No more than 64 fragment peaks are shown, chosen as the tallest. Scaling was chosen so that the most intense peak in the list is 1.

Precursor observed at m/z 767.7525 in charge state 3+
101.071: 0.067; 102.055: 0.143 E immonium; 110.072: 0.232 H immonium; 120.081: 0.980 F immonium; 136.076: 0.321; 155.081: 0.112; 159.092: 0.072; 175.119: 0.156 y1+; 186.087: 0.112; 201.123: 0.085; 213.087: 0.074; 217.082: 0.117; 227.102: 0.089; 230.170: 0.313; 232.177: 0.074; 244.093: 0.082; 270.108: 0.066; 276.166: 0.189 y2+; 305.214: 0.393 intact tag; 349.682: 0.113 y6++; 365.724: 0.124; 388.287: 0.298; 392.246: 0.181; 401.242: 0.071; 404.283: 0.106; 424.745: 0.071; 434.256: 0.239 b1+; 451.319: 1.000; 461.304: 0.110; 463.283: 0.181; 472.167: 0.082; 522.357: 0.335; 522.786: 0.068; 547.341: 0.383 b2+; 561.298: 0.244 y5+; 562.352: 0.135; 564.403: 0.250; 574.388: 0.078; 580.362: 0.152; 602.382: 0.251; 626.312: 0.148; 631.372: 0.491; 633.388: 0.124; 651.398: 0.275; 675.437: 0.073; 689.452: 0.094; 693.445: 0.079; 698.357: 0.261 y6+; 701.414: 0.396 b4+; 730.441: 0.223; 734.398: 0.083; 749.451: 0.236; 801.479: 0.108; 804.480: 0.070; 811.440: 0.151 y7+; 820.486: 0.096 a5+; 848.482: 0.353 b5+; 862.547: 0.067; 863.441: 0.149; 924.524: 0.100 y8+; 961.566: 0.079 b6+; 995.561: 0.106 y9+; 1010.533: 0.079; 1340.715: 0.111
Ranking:
#1 (+304.21)-ELPGFISEEALLHGVETR	0.99
Elemental formula: C97[13C]7H166N24[15N]2O32
Monoisotopic mass: 2300.2337 Da
Matched intensity: 38%
Cleavages seen: 12 of 17
Order taken from the database: P3-G4, S7-E9, G14-E16

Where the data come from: Sample from Arabidopsis thaliana. Sample conditions: material: seedlings; medium: MS solid medium. Peptides were produced with trypsin as the protease. Data were collected with HCD fragmentation on Q Exactive HF.